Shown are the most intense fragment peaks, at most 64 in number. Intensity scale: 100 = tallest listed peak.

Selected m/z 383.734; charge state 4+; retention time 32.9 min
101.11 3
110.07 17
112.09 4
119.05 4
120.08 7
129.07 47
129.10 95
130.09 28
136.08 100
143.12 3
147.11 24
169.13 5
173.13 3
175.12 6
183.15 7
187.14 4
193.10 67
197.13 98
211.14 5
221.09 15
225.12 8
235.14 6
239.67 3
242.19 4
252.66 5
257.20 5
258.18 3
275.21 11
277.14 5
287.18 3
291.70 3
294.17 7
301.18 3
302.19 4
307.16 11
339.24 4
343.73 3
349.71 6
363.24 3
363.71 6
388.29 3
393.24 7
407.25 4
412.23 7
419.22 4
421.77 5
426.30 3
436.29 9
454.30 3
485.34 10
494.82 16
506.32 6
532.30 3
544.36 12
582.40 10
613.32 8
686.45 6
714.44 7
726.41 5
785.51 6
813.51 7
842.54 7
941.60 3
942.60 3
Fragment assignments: 101.11 imm K, 110.07 imm H, 112.09 imm R-NH3, 129.10 y1-H2O, 130.09 y1-NH3, 136.08 imm Y, 147.11 y1, 183.15 internal-LP-CO, 193.10 internal-GY-CO, 197.13 a2, 211.14 internal-LP, 221.09 internal-GY, 225.12 b2, 242.19 internal-LK, 257.20 y2-H2O, 258.18 y2-NH3, 275.21 y2, 291.70 y5 2+, 294.17 internal-HR, 339.24 internal-PLK, 363.24 y9 3+, 388.29 y3, 393.24 internal-VHR, 407.25 internal-HRL, 419.22 b7 2+, 426.30 y7 2+, 436.29 internal-PPLK, 485.34 y4, 494.82 y8 2+, 506.32 internal-VHRL, 544.36 y9 2+, 582.40 y5
Match: (pyro)-QIGYVHRLPPLKK (99%)
Molecular formula: C73H118N20O16
Intensity explained: 75%
From protein: Histidine-rich glycoprotein (hrg, A0A915VF08)
Residues: 438-450
Taxon: Equus caballus

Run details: The sample was obtained from Equus caballus. Recorded for this sample: material: synovial fluid; extract: native (no depletion). The protein sample was treated with trypsin for digestion. Mass spectrometer: Q Exactive.